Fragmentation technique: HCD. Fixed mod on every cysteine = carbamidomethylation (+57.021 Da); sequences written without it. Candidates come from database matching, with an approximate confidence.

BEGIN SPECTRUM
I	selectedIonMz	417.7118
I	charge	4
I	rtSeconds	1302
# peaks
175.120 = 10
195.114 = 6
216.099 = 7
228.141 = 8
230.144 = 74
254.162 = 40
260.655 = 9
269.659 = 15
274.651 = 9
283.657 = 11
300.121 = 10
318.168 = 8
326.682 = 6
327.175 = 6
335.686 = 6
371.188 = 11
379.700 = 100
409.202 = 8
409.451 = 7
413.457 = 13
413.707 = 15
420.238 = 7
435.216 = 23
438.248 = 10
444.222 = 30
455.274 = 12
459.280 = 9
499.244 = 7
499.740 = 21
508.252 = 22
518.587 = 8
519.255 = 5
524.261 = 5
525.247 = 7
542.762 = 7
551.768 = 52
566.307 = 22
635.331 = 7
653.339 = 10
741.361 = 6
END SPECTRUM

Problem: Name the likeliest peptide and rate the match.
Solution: PRPSQSQEPSDQRR (0.99)

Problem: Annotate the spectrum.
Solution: 175.120 -> y1+; 216.099 -> int(SQ); 230.144 -> y3++; 254.162 -> b2+; 274.651 -> b5-H2O++; 283.657 -> b5++; 300.121 -> int(PSD); 318.168 -> b6-H2O++; 327.175 -> b6++; 371.188 -> y6-NH3++; 379.700 -> y6++; 413.457 -> precursor-NH3++++; 413.707 -> precursor-NH3++++ isotope; 420.238 -> b4-H2O+; 435.216 -> y7-H2O++; 438.248 -> b4+; 444.222 -> y7++; 459.280 -> y3+; 499.244 -> y8-H2O++; 499.740 -> y8-NH3++; 508.252 -> y8++; 524.261 -> y13+++; 542.762 -> y9-H2O++; 551.768 -> y9++; 566.307 -> b5+; 635.331 -> b6-H2O+; 653.339 -> b6+; 741.361 -> y6-NH3+

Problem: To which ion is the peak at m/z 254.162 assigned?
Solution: You are looking at b2+ at m/z 254.162, which corresponds to the first 2 residues (PR), charge 1+.

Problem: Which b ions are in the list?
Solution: b2, b4, b5 and b6.

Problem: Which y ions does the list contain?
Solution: y1, y3, y6, y7, y8, y9 and y13.